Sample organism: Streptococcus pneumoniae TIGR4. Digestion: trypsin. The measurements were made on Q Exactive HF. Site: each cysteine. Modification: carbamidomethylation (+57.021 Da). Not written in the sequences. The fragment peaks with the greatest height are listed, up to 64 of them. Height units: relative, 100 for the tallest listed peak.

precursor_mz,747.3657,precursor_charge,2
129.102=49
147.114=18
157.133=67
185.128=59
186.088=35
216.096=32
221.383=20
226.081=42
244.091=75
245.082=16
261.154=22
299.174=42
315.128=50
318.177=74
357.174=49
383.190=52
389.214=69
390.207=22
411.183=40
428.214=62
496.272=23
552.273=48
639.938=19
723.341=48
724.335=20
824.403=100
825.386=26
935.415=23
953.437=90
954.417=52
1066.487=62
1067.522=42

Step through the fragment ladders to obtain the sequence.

The precursor, m/z 747.3657 with charge state 2+, has neutral mass 1492.717 Da.

y series, read from the C-terminus, starting from water plus a proton (19.018):
y1 147.114: +128.096 = K
y2 261.154: +114.040 = N
y3 318.177: +57.023 = G
y4 389.214: +71.037 = A
y5 552.273: +163.059 = Y
y7 723.341: +171.068 = perhaps G + N (order unknown)
y8 824.403: +101.062 = T
y9 953.437: +129.034 = E
From the last y ion up to MH+: 540.29 = a gap (residues unknown)

Beginning at a proton (1.007), read the b ions from the N-terminus:
b2 185.128: +184.121 = perhaps A + L/I (order unknown)
b3 299.174: +114.046 = N
b4 428.214: +129.040 = E

b 428.214 plus y 953.437 differs from the neutral mass plus two protons by 113.08 = L/I

Putting the steps together: {184.121}NELET{171.068}YAGNK. This is not a full sequence. Mass does not tell L from I, so L stands for either.

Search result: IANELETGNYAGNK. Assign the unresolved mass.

- IA: calculated 184.121, observed 184.121
- GN: calculated 171.064, observed 171.068
Whole peptide: calculated 1492.716 Da, measured 1492.717.

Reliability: 99%
Marked peaks: y1 at 147.11; y2 at 261.15; y3 at 318.18; y4 at 389.21; y5 at 552.27; y7 at 723.34; y8 at 824.40; y9 at 953.44; b2 at 185.13; b3 at 299.17; b4 at 428.21; y1-H2O at 129.10; y9-H2O at 935.42; b4-NH3 at 411.18; a2 at 157.13; int(AN) at 186.09; int(NE-CO) at 216.10; int(NE-H2O) at 226.08; int(NE) at 244.09; int(ANE) at 315.13; int(NEL) at 357.17